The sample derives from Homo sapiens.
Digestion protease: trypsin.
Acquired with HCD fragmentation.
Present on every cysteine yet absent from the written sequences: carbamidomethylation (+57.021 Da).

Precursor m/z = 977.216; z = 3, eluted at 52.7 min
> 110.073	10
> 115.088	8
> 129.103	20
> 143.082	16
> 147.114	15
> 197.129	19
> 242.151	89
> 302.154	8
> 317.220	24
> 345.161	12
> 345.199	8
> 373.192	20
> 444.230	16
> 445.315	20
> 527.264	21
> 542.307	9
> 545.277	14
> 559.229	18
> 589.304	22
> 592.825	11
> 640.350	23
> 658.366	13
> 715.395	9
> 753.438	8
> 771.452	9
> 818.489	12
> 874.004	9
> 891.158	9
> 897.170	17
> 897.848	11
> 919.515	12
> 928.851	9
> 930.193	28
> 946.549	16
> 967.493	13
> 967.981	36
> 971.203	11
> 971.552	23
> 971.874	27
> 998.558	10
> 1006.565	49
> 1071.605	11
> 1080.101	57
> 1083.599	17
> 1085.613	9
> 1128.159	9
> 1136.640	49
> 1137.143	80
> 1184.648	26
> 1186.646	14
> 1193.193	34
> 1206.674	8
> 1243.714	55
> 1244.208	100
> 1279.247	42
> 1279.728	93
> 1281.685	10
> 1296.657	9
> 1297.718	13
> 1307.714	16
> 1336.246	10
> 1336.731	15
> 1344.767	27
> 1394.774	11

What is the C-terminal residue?
It is lysine (K).

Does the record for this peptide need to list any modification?
No, nothing to report.

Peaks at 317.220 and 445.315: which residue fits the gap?
With a residue mass of 128.095, lysine (K) matches the gap of 128.095.

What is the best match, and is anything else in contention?
1. AAVMATLLFPGREFKITHQEMIKGIK - near certain

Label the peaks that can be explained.
1244.21,y21^2+ isotope
1279.73,y11-18
242.15,b3
1137.14,y19^2+ isotope
1080.10,y18^2+
1243.71,y21^2+
1136.64,y19^2+
1006.57,y17^2+
1279.25,y22^2+
1193.19,y20^2+
1344.77,y23^2+
1184.65,y10
317.22,y3
640.35,b7-18
971.55,precursor-17^3+
527.26,b6-18
373.19,b4
445.32,y4
129.10,y1-18
1083.60,y9
946.55,y8
143.08,b2
444.23,b5
147.11,y1
545.28,b6
1297.72,y11
658.37,b7
818.49,y7
1071.61,y18-17^2+
971.20,precursor-18^3+
592.83,y10^2+
1336.25,y23-17^2+
110.07,imm H
542.31,y9^2+
715.40,internal PGREFK
771.45,b8
753.44,b8-18
302.15,internal AVM
345.20,a4
115.09,a2

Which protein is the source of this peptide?
Methylthioribulose-1-phosphate dehydratase (APIP, Q96GX9), residues 120 to 145.